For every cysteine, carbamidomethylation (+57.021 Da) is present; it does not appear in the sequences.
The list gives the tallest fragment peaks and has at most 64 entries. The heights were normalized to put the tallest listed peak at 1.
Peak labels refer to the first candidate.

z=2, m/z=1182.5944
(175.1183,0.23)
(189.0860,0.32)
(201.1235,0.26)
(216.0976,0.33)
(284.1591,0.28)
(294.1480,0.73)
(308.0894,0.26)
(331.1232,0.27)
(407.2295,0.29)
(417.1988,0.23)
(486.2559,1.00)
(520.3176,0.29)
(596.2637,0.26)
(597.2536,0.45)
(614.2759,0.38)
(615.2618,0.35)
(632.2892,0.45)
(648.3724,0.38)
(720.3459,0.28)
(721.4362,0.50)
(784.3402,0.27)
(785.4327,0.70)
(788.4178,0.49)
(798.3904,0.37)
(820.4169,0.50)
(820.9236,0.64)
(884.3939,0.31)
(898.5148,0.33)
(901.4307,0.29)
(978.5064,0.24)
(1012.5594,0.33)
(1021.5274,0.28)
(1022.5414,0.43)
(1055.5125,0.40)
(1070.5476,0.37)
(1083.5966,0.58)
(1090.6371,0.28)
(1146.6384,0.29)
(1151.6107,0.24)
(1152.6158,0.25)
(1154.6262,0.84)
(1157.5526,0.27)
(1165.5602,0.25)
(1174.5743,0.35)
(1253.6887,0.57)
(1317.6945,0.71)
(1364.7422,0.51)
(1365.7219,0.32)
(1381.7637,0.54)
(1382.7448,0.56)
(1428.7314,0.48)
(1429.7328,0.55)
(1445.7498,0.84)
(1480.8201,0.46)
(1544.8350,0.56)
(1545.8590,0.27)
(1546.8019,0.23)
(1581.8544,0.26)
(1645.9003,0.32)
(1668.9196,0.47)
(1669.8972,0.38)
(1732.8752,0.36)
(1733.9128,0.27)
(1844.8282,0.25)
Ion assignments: 294.1480 y2 +M(ox)K | 407.2295 y3 +L | 520.3176 y4 +L | 648.3724 y5 +Q | 785.4327 y6 +H | 898.5148 y7 +I | 1012.5594 y8 +N | 1083.5966 y9 +A | 1154.6262 y10 +A | 1317.6945 y11 +Y | 1445.7498 y12 +Q | 1544.8350 y13 +V | 1645.9003 y14 +T | 1732.8752 y15 +S | 189.0860 b2 +ST | 417.1988 b4 +LD | 632.2892 b6 +NT | 721.4362 y6-CH4SO | 1090.6371 y10-CH4SO | 1381.7637 y12-CH4SO | 1428.7314 y12-NH3 | 1480.8201 y13-CH4SO | 284.1591 b3-H2O | 614.2759 b6-H2O | 615.2618 b6-NH3 | 901.4307 b9-H2O | 331.1232 int(DNT) | 1429.7328 y12-NH3 iso1
Call: STLDNTSTVQYAANIHQLLM(ox)K
Confidence: 99%
Mods: oxidation on M20; Formula: C101H166N28O35S; Calculated monoisotopic mass: 2363.1791 Da; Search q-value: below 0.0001; Species: Danio rerio; Order not fixed by the main ion series: S1-T2, L3-D4, N5-T6, M20-K21

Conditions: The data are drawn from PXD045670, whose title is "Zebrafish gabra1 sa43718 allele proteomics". The sample derives from Danio rerio. Cleavage enzyme: trypsin. Instrument used: Q Exactive.